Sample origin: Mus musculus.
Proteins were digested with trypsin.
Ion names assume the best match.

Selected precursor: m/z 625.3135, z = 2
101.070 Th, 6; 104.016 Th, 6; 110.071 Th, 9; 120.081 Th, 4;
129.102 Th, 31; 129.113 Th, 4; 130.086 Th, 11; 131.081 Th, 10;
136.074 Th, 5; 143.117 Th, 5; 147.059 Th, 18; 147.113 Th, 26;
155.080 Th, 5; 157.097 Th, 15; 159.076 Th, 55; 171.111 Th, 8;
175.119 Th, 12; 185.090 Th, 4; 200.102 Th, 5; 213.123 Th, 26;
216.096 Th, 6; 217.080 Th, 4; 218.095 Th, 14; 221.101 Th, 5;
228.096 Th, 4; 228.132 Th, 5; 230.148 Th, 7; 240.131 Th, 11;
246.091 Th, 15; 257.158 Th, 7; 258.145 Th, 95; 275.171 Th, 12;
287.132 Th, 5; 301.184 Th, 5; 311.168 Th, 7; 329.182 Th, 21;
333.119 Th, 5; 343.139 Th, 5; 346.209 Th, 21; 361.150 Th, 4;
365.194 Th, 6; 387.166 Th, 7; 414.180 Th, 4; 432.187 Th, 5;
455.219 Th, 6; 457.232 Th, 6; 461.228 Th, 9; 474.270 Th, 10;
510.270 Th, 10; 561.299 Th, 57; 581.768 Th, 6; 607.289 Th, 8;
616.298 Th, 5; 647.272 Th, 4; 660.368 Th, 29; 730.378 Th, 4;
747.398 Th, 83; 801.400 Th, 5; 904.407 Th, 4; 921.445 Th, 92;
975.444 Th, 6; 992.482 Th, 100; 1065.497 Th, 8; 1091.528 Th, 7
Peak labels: 101.070: imm(Q) | 129.102: y1-H2O | 130.086: y1-NH3 | 131.081: a2 | 143.117: VA-CO internal | 147.113: y1 | 157.097: GV internal | 159.076: b2 | 171.111: VA internal | 200.102: QA internal | 216.096: SQ internal | 218.095: AC(pam)-CO internal | 228.132: GVA internal | 230.148: a3 | 240.131: b3-H2O | 246.091: AC(pam) internal | 258.145: b3 | 275.171: y2 | 287.132: SQA internal | 311.168: b4-H2O | 329.182: b4 | 346.209: y3 | 365.194: y7-H2O++ | 461.228: y8++ | 474.270: y4 | 561.299: y5 | 660.368: y6 | 730.378: y7-NH3 | 747.398: y7 | 921.445: y8 | 992.482: y9
Plausible peptides:
- TGVAC(pam)SVSQAQK 75%